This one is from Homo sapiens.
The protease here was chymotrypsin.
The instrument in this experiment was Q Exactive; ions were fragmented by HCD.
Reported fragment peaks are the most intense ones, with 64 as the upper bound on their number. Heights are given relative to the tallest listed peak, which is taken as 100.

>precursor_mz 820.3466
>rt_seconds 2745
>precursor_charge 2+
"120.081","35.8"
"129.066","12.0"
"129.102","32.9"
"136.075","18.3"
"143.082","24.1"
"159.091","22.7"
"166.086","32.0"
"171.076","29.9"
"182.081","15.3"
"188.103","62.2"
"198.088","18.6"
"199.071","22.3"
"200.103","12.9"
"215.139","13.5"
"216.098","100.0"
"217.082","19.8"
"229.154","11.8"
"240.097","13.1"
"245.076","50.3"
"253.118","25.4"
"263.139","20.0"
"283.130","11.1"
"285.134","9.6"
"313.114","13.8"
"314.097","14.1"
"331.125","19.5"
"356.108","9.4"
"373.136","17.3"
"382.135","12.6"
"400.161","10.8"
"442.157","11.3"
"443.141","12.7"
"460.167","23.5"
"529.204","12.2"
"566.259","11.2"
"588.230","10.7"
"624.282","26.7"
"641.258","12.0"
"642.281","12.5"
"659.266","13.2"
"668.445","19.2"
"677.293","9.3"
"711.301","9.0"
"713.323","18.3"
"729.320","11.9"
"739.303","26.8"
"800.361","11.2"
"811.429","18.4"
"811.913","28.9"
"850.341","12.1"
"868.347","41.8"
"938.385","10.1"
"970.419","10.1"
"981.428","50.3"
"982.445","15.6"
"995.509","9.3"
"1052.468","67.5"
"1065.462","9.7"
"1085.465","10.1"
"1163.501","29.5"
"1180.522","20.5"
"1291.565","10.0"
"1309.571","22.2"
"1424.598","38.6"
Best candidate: NTDEQALEDHFSSF
Certainty: 0.99
Not ruled out: none
Modifications: none | Elemental formula: C70H98N18O28 | Calculated monoisotopic mass: 1638.6798 Da | Error: -0.7 ppm | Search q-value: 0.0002 | Taxon: Homo sapiens | Observed mass: 1638.679 Da | Order taken from the database: N1-T2, H10-S12
Fragment matches: y1 (166.09), y2 (253.12), y5 (624.28), y6 (739.30), y7 (868.35), y8 (981.43), y9 (1052.47), y10 (1180.52), y11 (1309.57), y12 (1424.60), b2 (216.10), b3 (331.13), b4 (460.17), b5 (588.23), b6 (659.27), y7-18 (850.34), y10-17 (1163.50), y11-18 (1291.57), b2-18 (198.09), b2-17 (199.07), b3-18 (313.11), b3-17 (314.10), b4-18 (442.16), b4-17 (443.14), b6-18 (641.26), a2 (188.10), internal QA (200.10), internal TD (217.08), internal DE (245.08), internal HF (285.13), internal DEQ (373.14), internal EDH (382.14), internal DHF (400.16), internal EDHF (529.20), immonium F (120.08)